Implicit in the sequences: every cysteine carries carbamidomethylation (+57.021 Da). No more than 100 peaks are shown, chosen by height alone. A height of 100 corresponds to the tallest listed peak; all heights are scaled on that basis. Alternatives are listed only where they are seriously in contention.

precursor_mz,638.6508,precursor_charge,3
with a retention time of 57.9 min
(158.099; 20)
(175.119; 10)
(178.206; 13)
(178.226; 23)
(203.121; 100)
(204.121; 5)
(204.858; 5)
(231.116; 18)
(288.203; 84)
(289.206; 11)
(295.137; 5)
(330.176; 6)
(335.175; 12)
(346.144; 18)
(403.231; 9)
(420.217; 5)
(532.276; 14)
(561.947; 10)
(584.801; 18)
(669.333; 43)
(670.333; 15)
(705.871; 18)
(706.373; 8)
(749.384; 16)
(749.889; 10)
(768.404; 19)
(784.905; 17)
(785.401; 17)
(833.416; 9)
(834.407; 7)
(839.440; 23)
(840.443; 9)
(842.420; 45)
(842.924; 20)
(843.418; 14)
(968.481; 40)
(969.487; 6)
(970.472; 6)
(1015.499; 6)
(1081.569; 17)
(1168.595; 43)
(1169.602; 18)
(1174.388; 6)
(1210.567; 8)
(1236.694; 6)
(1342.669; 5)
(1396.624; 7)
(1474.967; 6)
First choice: MVDASK[GG]SIEAVHEDIR (99%)
Molecular formula: C79H132N24O29S
Calculated mass: 1912.9313 Da
Precursor mass error: -0.4 ppm
Matched intensity: 83%
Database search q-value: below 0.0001
Protein match: Thymidylate kinase (DTYMK, P23919)
Protein's organism: Homo sapiens
Neutral mass: 1912.931 Da
Identified fragments: 175.119 is y1 | 288.203 is y2 | 403.231 is y3 | 532.276 is y4 | 669.333 is y5 | 335.175 is y5++ | 768.404 is y6 | 839.440 is y7 | 420.217 is y7++ | 968.481 is y8 | 1081.569 is y9 | 1168.595 is y10 | 584.801 is y10++ | 705.871 is y11++ | 749.384 is y12++ | 784.905 is y13++ | 842.420 is y14++ | 561.947 is y14+++ | 231.116 is b2 | 346.144 is b3 | 833.416 is y14-H2O++ | 203.121 is a2 | 330.176 is int(SK[GG]) | 289.206 is y2 iso1 | 670.333 is y5 iso1 | 706.373 is y11++ iso1 | 749.889 is y12++ iso1 | 785.401 is y13++ iso1 | 840.443 is y7 iso1 | 842.924 is y14++ iso1 | 969.487 is y8 iso1 | 1169.602 is y10 iso1

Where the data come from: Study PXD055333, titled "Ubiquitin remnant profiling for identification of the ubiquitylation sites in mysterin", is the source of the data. The origin of the sample is Homo sapiens. Sample conditions: strain: HEK293T; material: cells; genotype: mysterin RING finger mutant (H4014N) overexpression; extract: K-ε-GG ubiquitin remnant peptide enrichment. The peptides come from proteins digested with trypsin. Which instrument and fragmentation? Orbitrap Fusion Lumos and HCD.